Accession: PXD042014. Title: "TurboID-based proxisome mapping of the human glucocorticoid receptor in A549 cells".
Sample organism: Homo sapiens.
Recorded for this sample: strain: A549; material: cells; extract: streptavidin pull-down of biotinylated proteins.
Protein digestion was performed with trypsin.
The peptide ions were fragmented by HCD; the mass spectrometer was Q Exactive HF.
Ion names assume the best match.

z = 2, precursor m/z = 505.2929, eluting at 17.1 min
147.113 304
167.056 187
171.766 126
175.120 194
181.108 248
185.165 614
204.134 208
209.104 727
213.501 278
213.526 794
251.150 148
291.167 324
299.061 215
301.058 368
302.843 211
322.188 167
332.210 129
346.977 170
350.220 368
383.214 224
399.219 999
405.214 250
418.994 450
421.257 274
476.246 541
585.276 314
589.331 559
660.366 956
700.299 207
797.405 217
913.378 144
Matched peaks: 399.22 (y8(2+)), 660.37 (y7), 209.10 (internal HA), 185.17 (a2), 589.33 (y6), 476.25 (y5), 350.22 (b3), 291.17 (y3), 147.11 (y1), 421.26 (b4), 405.21 (y4), 181.11 (internal HA-CO), 204.13 (y2), 322.19 (internal IHA), 251.15 (internal IH), 332.21 (b3-H2O)
Shortlist:
- VIHAIANSGK (prob. 99%)
Modified residues: none
Precursor mass error: -0.4 ppm
Bond coverage: 8 of 9
Neutral mass: 1008.571 Da